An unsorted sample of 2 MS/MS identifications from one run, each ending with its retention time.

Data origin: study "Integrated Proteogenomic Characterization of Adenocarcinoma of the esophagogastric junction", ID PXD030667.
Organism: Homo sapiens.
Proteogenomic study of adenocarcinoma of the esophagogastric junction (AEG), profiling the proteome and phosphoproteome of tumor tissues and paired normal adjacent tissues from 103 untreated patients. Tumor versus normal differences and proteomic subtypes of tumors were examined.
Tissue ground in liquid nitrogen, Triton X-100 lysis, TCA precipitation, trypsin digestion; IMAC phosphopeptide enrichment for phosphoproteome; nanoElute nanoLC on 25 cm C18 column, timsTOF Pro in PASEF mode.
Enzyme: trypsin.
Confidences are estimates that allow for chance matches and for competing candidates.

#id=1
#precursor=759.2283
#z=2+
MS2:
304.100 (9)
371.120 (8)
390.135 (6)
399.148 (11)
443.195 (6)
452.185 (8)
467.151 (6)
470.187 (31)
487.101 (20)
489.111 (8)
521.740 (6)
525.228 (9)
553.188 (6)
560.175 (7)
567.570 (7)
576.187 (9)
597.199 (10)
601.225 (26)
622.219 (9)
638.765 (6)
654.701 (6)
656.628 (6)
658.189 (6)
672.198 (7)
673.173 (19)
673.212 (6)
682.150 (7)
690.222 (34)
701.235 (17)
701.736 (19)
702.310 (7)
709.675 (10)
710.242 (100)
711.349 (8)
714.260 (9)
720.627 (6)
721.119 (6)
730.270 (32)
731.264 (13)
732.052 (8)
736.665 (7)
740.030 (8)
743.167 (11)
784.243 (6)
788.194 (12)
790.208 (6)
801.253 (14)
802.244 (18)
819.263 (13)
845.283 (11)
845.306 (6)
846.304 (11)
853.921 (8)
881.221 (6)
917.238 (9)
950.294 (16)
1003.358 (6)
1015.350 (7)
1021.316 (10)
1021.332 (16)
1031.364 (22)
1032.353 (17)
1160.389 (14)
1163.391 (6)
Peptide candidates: {"GPDEAMEDGEEGS(ph)D": "99%"}
Peaks accounted for: 710.242 p-H3PO4++; 690.222 y7-H3PO4; 730.270 b7; 470.187 b5; 601.225 b6; 1031.364 b10; 487.101 y4; 673.173 y6; 1021.332 y10-H3PO4; 950.294 y9-H3PO4; 1160.389 b11; 819.263 y8-H3PO4; 788.194 y7; 399.148 b4; 917.238 y8; 452.185 b5-H2O; 845.306 b8; 1003.358 a10
Elution time: 22.1 minutes

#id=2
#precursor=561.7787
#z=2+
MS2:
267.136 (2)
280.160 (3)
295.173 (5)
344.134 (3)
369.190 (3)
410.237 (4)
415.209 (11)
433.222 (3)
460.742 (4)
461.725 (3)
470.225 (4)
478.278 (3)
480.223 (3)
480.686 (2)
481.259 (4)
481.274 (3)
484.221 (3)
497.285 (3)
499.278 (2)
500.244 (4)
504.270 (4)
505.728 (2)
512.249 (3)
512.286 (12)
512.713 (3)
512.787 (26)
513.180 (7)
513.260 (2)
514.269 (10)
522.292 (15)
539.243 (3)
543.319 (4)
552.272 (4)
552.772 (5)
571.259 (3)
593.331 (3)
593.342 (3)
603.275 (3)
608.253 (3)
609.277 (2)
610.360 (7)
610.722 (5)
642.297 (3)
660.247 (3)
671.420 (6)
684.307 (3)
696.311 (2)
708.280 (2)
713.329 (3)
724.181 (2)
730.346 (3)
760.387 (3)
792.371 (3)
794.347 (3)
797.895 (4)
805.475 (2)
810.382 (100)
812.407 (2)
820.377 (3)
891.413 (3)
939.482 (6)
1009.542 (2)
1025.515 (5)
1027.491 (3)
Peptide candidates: {"PSKPASADGHR": "98%"}
Peaks accounted for: 810.382 y8; 1025.515 y10; 552.772 p-H2O++; 295.173 b3-H2O; 460.742 y9-H2O++; 410.237 b4; 642.297 y6; 713.329 y7; 792.371 y8-H2O; 481.274 b5; 484.221 y4; 696.311 y7-NH3; 513.260 y10++
Elution time: 29.4 minutes